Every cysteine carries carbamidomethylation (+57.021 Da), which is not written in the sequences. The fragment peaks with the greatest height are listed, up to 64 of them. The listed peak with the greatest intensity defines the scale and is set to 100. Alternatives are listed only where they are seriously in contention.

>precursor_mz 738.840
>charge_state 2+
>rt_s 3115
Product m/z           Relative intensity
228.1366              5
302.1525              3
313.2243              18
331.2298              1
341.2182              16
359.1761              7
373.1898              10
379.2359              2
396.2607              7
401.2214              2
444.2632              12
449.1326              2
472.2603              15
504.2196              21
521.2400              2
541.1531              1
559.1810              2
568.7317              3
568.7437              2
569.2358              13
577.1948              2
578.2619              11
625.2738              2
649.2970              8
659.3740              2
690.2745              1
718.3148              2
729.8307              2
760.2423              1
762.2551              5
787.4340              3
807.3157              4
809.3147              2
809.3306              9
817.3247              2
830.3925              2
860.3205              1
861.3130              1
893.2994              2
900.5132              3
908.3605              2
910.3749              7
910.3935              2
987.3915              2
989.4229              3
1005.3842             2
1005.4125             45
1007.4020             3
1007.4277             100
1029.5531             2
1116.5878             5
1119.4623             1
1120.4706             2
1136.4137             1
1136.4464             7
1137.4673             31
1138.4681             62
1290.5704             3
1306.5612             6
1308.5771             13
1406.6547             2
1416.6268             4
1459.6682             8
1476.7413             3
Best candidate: unassigned
Neutral mass: 1475.665 Da

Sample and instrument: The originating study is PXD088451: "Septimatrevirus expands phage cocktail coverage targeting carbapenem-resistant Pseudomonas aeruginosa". The protease used was trypsin. Note that the instrument was timsTOF HT.